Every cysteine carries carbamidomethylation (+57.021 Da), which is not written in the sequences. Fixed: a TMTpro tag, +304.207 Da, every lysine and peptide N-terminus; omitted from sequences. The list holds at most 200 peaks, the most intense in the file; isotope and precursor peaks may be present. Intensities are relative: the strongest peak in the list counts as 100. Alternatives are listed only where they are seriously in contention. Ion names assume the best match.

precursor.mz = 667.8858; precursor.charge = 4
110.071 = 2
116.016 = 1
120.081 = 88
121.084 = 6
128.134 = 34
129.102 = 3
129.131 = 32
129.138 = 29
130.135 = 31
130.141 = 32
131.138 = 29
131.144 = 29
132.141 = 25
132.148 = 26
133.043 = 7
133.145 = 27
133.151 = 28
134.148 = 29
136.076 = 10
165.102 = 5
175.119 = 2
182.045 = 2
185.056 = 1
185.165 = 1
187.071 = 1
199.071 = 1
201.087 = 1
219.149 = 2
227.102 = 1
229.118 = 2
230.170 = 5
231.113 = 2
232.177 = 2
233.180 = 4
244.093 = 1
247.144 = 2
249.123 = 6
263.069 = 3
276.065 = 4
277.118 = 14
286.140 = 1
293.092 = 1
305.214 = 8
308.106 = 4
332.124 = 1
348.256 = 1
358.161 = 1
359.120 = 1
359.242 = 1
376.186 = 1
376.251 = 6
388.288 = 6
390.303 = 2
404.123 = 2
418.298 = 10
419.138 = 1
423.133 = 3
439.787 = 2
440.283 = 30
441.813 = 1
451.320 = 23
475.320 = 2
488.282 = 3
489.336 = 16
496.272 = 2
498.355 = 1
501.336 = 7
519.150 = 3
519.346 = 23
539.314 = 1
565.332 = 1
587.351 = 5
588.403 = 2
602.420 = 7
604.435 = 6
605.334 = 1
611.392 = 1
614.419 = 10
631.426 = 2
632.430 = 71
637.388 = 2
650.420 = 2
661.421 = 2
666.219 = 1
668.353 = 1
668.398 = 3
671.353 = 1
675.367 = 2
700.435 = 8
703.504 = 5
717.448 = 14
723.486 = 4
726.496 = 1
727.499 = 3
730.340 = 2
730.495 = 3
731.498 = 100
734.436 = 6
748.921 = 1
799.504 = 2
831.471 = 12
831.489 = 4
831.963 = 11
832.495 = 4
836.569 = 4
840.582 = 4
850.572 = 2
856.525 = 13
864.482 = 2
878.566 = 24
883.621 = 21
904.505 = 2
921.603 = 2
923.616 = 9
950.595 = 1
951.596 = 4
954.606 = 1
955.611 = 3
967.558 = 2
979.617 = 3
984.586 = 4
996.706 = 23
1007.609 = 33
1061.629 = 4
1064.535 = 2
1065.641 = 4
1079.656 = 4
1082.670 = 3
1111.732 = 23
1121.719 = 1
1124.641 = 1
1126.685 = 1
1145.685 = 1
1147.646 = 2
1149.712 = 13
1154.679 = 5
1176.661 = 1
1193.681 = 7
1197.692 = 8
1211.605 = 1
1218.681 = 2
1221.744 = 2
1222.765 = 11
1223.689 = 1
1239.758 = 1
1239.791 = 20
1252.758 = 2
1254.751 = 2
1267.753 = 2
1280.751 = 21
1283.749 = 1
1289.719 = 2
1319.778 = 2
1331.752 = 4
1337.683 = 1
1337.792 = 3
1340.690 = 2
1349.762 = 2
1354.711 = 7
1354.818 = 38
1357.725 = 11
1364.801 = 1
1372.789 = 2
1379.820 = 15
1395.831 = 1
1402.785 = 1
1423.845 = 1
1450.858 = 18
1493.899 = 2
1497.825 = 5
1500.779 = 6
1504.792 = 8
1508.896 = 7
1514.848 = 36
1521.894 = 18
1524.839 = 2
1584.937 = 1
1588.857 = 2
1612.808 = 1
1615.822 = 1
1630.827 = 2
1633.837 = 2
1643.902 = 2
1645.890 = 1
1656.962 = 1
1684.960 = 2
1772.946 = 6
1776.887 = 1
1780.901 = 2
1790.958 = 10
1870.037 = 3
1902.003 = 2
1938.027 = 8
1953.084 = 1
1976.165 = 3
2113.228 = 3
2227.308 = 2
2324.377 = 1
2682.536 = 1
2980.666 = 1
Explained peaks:
y1+ +K	451.320
y2+ +K	883.621
y3+ +L	996.706
y4+ +D	1111.732
y5+ +Q	1239.791
y6+ +D	1354.818
y7+ +C	1514.848
y9+ +EF	1790.958
y10+ +F	1938.027
b1+ +L	418.298
b2+ +T	519.346
b3+ +L	632.430
b4+ +V	731.498
b5+ +F	878.566
b6+ +E	1007.609
b7+ +F	1154.679
y5-NH3+	1222.765
y5-H2O++	611.392
y6-NH3+	1337.792
y7-NH3+	1497.825
y7-H2O++	748.921
y8-H2O+	1643.902
y9-H2O+	1772.946
b2-H2O+	501.336
b3-H2O+	614.419
a1+	390.303
a3+	604.435
a4+	703.504
a5+	850.572
a6+	979.617
a7+	1126.685
int VF-CO	219.149
int DL	229.118
int DQ	244.093
int VF	247.144
int FE-CO	249.123
int CD	276.065
int FE	277.118
int FC	308.106
int DQD	359.120
int VFE	376.186
int CDQ	404.123
int FCD	423.133
int CDQD	519.150
int DLK	661.421
immonium F	120.081
immonium C(cam)	133.043
tag ion	305.214
reporter	128.134
reporter	129.131
reporter	129.138
reporter	130.135
reporter	130.141
reporter	131.138
reporter	131.144
reporter	132.141
reporter	132.148
reporter	133.145
reporter	133.151
reporter	134.148
immonium F M+1	121.084
Candidates, best first:
* LTLVFEFCDQDLKK - 99%
Mods: only the fixed ones
Elemental formula: C104[13C]21H201N21[15N]6O33S
Monoisotopic mass: 2667.5127 Da
Precursor error: +0.5 ppm
Intensity explained: 67%
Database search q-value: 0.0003
Organism: Rattus norvegicus

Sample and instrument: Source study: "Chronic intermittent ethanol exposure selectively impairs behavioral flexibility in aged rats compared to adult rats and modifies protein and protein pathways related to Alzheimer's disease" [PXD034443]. The sample originates from Rattus norvegicus. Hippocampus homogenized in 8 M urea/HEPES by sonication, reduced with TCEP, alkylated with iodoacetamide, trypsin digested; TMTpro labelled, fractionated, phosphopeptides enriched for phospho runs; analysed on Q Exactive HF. Recorded for this sample: material: hippocampus; time: aged (70 weeks old at start); tmt mix: ethanol gavage and water gavage rats; fraction: 15. The proteins had been digested by trypsin. Instrument = Q Exactive HF.